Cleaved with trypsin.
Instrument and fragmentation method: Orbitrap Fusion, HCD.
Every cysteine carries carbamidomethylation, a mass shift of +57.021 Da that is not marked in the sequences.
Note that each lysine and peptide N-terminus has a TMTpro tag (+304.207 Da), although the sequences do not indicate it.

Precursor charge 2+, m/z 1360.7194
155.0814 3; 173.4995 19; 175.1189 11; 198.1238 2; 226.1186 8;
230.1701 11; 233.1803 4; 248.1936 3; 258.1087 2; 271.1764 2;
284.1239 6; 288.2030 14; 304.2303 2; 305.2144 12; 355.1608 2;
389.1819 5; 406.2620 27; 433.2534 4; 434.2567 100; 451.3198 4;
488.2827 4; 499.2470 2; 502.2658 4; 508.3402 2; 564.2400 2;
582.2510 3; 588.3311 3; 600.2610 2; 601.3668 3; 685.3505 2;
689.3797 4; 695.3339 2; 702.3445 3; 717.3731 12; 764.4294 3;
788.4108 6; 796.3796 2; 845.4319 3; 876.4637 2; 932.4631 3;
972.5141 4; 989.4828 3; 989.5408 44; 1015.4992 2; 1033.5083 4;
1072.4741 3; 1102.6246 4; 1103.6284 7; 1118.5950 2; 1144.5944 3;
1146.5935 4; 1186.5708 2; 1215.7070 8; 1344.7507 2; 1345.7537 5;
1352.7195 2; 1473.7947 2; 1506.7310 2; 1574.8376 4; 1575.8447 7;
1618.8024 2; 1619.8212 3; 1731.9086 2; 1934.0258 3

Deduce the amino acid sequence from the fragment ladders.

The precursor ion at m/z 1360.7194 carries charge 2+, so its neutral mass is 2719.424 Da.

Reading the y ions from the C-terminus, with water plus a proton (19.018) as the start:
y1 175.1189: +156.1011 = R
y2 288.2030: +113.0841 = L/I
y4 488.2827: +200.0797 = a gap that fits A + E (order open)
y5 601.3668: +113.0841 = L/I
y6 764.4294: +163.0626 = Y
y8 989.5408: +225.1114 = a gap that fits P + Q (order open)
y9 1102.6246: +113.0838 = L/I
y10 1215.7070: +113.0824 = L/I
y11 1344.7507: +129.0437 = E
y12 1473.7947: +129.0440 = E
y13 1574.8376: +101.0429 = T
The gap from the last y ion to the whole peptide (MH+) is 1145.59, which corresponds to an unresolved gap

b series read N-terminus first; origin at a proton (1.007):
b1 434.2567: +433.2494 = E with the terminal +304.21
b3 588.3311: +154.0744 = a gap that fits G + P (order open)
b4 717.3731: +129.0420 = E
b5 788.4108: +71.0377 = A
b6 845.4319: +57.0211 = G
b7 932.4631: +87.0312 = S
b8 1033.5083: +101.0452 = T
b9 1146.5935: +113.0852 = L/I
b? 1618.8024: +472.2089 = an unresolved gap

These steps get as far as E[154.0744 Da]EAGSTLTEELL[225.1114 Da]YL[200.0797 Da]LR, leaving the gaps open. L = Leu or Ile.

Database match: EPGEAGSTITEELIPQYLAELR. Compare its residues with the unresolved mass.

154.0744 = PG (calculated 154.074)
225.1114 = PQ (calculated 225.111)
200.0797 = AE (calculated 200.080)
Total: 2719.424 Da calculated, 2719.424 Da from the precursor.

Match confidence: 0.99
Fragment annotation: 175.1189 = y1; 288.2030 = y2; 488.2827 = y4; 601.3668 = y5; 764.4294 = y6; 989.5408 = y8; 1102.6246 = y9; 1215.7070 = y10; 1344.7507 = y11; 1473.7947 = y12; 1574.8376 = y13; 434.2567 = b1; 588.3311 = b3; 717.3731 = b4; 788.4108 = b5; 845.4319 = b6; 932.4631 = b7; 1033.5083 = b8; 1146.5935 = b9; 1618.8024 = b13; 1731.9086 = b14; 271.1764 = y2-NH3; 972.5141 = y8-NH3; 1015.4992 = b8-H2O; 406.2620 = a1; 689.3797 = a4; 1118.5950 = a9; 155.0814 = internal-PG; 198.1238 = internal-PQ-CO; 226.1186 = internal-PQ; 258.1087 = internal-GEA; 284.1239 = internal-PGE; 355.1608 = internal-PGEA; 389.1819 = internal-PQY; 502.2658 = internal-IPQY; 702.3445 = internal-PQYLAE; 305.2144 = whole tag; 1575.8447 = y13 13C